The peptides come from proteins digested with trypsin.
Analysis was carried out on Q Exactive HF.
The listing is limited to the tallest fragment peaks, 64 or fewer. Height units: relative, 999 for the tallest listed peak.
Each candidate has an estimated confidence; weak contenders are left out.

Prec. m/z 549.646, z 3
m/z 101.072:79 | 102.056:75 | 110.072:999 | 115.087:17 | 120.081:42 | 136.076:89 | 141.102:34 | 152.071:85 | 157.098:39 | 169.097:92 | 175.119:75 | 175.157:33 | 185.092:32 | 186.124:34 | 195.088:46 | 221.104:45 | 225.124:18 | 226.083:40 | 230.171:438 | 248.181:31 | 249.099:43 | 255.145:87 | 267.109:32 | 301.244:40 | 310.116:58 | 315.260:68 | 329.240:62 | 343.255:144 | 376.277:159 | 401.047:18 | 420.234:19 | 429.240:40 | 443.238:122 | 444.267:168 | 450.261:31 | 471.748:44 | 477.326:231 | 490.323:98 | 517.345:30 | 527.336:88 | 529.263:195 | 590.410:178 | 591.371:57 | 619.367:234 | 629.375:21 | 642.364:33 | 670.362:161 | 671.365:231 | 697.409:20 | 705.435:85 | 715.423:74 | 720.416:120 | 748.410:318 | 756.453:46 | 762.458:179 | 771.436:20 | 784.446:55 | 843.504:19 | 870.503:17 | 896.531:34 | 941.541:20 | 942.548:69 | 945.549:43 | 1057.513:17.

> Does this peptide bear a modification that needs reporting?
Yes, the peptide bears a TMT 6/10/11-plex tag on the N-terminus and a TMT 6/10/11-plex tag on K10.

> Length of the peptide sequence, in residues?
It has 10 residues.

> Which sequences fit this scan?
1. [TMT6plex]-IFEEHGDLTK[TMT6plex] 99%

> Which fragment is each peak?
102.056 immonium E | 110.072 immonium H | 120.081 immonium F | 195.088 int HG | 230.171 intact tag | 249.099 int EH-H2O | 267.109 int EH | 310.116 int HGD | 315.260 a1 | 343.255 b1 | 376.277 y1 | 443.238 b5^2 | 450.261 y6^2 | 471.748 b6^2 | 477.326 y2 | 490.323 b2 | 529.263 b7^2 | 590.410 y3 | 591.371 a3 | 619.367 b3 | 705.435 y4 | 720.416 a4 | 748.410 b4 | 762.458 y5 | 1057.513 b7